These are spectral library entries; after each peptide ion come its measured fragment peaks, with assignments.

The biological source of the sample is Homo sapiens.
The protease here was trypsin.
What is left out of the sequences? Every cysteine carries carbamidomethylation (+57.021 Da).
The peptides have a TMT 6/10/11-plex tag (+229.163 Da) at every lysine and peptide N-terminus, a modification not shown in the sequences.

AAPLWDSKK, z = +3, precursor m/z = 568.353
230.170 / 999 tag ion
372.245 / 628 b2
301.208 / 613 b1
288.203 / 479
410.787 / 450 y3++
666.408 / 378 y7++
883.489 / 291 b6
273.212 / 265 a1
344.250 / 245 a2
848.430 / 203
376.276 / 203 y1
582.380 / 174 b4
175.119 / 168
1388.796 / 152
820.566 / 143 y3
1544.927 / 132
159.091 / 131 W immonium
1392.818 / 120
1394.817 / 108
935.586 / 102 y4
1173.676 / 100
701.928 / 98 y8++
662.445 / 97
188.159 / 96
1386.800 / 85
1121.668 / 80 y5
183.149 / 79 int(PL-CO)
847.428 / 77
176.159 / 75
186.153 / 74
512.255 / 72
561.339 / 72 y5++
554.388 / 71 a4
211.145 / 69 int(PL)
345.197 / 67
737.445 / 67
173.150 / 62
978.488 / 62
740.464 / 60
1390.786 / 59
Probability correct: 99%

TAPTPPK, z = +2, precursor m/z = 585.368
570.381 / 999 y3
230.170 / 589 tag ion
331.218 / 519 b1
376.276 / 489 y1
402.255 / 474 b2
473.328 / 304 y2
600.356 / 240 b4
768.483 / 220 y5
374.260 / 178 a2
303.223 / 159 a1
839.521 / 115 y6
287.191 / 106
1012.601 / 104
572.360 / 95 a4
173.150 / 75
556.331 / 72
358.229 / 71
412.255 / 69
415.263 / 62
330.234 / 59
384.245 / 58 b2-H2O
671.425 / 58 y4
552.371 / 52 y3-H2O
188.160 / 49
186.153 / 45
1011.609 / 44
301.209 / 44
175.157 / 41
940.565 / 40
499.308 / 37 b3
171.113 / 36
181.097 / 34
313.208 / 34
681.419 / 32
750.464 / 30 y5-H2O
259.198 / 21
429.264 / 20
812.460 / 20
582.344 / 19 b4-H2O
285.695 / 18
Probability correct: 99%

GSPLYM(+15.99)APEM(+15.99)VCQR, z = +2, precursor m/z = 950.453
374.222 / 999 b2
719.430 / 965 a5
886.452 / 928
584.363 / 700 b4
747.429 / 560 b5
1398.685 / 522
230.171 / 488 tag ion
346.230 / 457 a2
1617.776 / 448
901.500 / 448 b7-CH4SO
871.418 / 422
287.191 / 406 b1
1025.478 / 400
556.364 / 226 a4
175.119 / 214 y1
446.183 / 209 y3-NH3
1188.552 / 200
894.459 / 173 b6
830.458 / 170 b6-CH4SO
1613.764 / 139
645.316 / 136 y5-CH4SO
598.581 / 127
303.177 / 120 y2
153.551 / 118
183.150 / 116
353.475 / 115
965.492 / 108 b7
443.954 / 106
137.890 / 103
Probability correct: 99%

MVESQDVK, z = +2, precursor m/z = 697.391
230.170 / 999 tag ion
475.343 / 498 y2
919.438 / 486 b6
361.211 / 419 b1
376.276 / 325 y1
333.217 / 208 a1
589.323 / 205 b3
460.281 / 195 b2
1238.658 / 194
1235.650 / 156
805.462 / 155 y5
934.508 / 144 y6
676.351 / 119 b4
175.119 / 95
590.369 / 94 y3
1033.575 / 91 y7
1018.501 / 83 b7
176.159 / 71
804.418 / 71 b5
1164.608 / 69
432.282 / 43 a2
188.160 / 42
288.201 / 40
561.325 / 40 a3
718.425 / 34 y4
1218.651 / 33
919.274 / 33
1219.620 / 31
173.150 / 28
693.383 / 26
731.936 / 24
504.174 / 24
333.253 / 23
331.123 / 22 int(SQD)
113.169 / 22
665.086 / 22
133.021 / 21
441.930 / 20
165.798 / 20
184.658 / 18
Probability correct: 99%

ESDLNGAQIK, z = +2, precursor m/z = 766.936
561.270 / 999 b3
230.170 / 940 tag ion
376.277 / 750 y1
1044.519 / 412 b8
359.212 / 240 b1
916.454 / 237 b7
972.605 / 220 y7
745.477 / 201 y5
845.428 / 187 b6
489.359 / 187 y2
888.459 / 137 a7
173.150 / 130
1375.710 / 129
1401.912 / 126
625.325 / 122
674.357 / 122 b4
749.738 / 113
323.278 / 112
285.082 / 109
225.860 / 96
Probability correct: 99%